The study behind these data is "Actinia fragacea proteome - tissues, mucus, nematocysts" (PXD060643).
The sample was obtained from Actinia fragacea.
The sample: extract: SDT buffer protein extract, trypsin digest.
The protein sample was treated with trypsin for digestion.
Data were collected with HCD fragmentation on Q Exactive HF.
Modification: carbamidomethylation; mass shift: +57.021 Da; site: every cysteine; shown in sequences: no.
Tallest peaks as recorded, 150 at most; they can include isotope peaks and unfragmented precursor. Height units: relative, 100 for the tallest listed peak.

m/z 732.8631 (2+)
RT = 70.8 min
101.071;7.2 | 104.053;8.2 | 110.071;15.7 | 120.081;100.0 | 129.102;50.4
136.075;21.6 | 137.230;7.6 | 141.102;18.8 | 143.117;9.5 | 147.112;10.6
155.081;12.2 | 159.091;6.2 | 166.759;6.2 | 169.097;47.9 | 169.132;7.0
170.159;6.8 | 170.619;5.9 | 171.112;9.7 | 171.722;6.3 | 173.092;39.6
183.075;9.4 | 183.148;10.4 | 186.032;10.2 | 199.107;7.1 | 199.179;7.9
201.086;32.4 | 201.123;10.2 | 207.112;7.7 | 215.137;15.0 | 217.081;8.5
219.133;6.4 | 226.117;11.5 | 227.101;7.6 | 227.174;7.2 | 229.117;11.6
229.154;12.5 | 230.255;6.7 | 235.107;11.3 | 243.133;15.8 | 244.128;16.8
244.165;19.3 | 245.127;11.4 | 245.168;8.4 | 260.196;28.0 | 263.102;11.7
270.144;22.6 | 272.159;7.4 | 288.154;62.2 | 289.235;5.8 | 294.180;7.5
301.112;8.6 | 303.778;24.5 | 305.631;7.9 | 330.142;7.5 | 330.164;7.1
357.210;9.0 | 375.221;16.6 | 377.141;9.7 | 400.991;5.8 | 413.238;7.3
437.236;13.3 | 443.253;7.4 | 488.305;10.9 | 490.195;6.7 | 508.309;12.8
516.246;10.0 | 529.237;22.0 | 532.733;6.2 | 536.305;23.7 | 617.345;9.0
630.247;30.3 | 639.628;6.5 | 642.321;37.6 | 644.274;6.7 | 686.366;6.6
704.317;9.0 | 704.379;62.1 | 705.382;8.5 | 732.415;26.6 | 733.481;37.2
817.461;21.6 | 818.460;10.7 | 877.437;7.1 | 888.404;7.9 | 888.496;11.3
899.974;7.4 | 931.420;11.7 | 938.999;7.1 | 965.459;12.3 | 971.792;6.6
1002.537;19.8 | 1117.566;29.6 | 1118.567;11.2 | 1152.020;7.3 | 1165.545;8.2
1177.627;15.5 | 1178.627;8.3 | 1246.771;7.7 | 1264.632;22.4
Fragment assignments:
260.20,y2
375.22,y3
488.31,y4
617.35,y5
704.38,y6
817.46,y7
888.50,y8
1002.54,y9
1117.57,y10
1264.63,y11
201.09,b2
357.21,y3-H2O
686.37,y6-H2O
183.08,b2-H2O
330.14,b3-H2O
630.25,b6-H2O
173.09,a2
272.16,int. AIS
301.11,int. DNA
330.16,int. ISE
377.14,int. FDN
120.08,immonium F
705.38,y6 13C
818.46,y7 13C
1118.57,y10 13C
ID: EAFDNAISELDKL (99%)
Intensity explained: 35%
Bond coverage: 10 of 12